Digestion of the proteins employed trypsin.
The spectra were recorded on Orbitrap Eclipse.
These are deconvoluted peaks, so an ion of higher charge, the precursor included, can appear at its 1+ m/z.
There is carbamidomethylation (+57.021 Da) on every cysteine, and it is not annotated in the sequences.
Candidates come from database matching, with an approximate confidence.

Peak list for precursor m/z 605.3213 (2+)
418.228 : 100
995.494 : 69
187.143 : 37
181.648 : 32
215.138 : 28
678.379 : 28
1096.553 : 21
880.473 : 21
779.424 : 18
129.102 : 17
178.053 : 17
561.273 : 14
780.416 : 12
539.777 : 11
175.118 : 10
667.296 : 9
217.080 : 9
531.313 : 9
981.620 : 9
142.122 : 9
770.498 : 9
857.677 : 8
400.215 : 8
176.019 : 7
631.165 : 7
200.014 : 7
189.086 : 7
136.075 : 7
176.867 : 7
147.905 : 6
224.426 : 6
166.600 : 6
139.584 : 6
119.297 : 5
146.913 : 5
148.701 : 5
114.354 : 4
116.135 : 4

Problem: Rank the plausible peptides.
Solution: LTDTTFLPSSK [99%]

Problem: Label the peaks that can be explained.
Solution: y1-H2O 129.102; a2 187.143; int. TD-CO 189.086; b2 215.138; int. TD 217.080; y4-H2O 400.215; y4 418.228; y5 531.313; y10-H2O++ 539.777; y6 678.379; y7 779.424; y8 880.473; y9 995.494; y10 1096.553